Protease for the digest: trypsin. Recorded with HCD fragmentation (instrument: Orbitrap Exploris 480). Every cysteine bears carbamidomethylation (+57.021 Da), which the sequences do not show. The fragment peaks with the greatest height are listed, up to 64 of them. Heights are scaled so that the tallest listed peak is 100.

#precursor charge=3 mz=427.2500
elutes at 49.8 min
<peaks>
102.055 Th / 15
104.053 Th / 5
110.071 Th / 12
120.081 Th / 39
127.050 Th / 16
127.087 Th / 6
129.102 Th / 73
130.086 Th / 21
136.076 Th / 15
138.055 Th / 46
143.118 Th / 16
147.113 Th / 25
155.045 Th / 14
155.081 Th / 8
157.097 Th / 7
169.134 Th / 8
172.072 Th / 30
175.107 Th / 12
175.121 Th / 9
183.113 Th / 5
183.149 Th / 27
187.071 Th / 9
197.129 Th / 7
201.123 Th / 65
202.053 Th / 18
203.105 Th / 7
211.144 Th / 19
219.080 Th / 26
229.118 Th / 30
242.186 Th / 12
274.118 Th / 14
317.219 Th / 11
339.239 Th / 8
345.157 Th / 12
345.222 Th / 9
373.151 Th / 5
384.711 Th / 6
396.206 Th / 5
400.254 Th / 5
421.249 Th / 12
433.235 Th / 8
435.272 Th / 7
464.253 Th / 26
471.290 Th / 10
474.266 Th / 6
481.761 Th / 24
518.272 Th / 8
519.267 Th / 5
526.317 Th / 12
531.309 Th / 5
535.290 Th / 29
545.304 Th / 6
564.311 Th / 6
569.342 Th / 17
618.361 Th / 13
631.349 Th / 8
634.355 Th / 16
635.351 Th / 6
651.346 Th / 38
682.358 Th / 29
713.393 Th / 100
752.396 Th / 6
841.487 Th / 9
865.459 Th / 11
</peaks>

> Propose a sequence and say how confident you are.
VEPLKPAAEVAR (confidence 99%)

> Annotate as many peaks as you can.
immonium E 102.055, y(1) 175.121, a(2) 201.123, b(2) 229.118, internal-PLK 339.239, y(3) 345.222, y(8) 2+ 421.249, y(4) 474.266, y(10) 2+ 526.317, y(5) 545.304, y(7) 713.393, y(8) 841.487
Further peaks fit a co-eluting peptide: GNFAM(+15.99)GIK/2 at m/z 427.22, with y(1) 147.113, b(2) 172.072, y(3) 317.219, y(4) 464.253, y(5) 535.290, y(6) 682.358